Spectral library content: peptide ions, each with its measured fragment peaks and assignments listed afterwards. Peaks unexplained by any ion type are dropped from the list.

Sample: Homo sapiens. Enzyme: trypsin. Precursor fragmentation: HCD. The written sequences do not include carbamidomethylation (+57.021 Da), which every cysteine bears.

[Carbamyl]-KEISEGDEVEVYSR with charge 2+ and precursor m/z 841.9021
[136.08,40.5] (imm. Y)|[144.11,15.7] (a1)|[175.12,18.1] (y1)|[201.12,30.0] (int IS)
[229.12,32.3] (int EV)|[262.15,18.5] (y2)|[284.12,68.8] (b2-NH3)|[301.15,33.2] (b2)
[397.21,17.1] (b3-NH3)|[414.23,25.3] (b3)|[425.21,34.6] (y3)|[524.28,23.5] (y4)
[653.33,18.7] (y5)|[752.39,18.1] (y6)|[881.43,20.0] (y7)|[996.47,26.3] (y8)
[1053.48,62.5] (y9)|[1182.51,36.0] (y10)|[1251.55,6.9] (y11-H2O)|[1269.56,100.0] (y11)
[1382.64,36.5] (y12)|[1383.65,39.6] (y12 13C)
Conf.: confident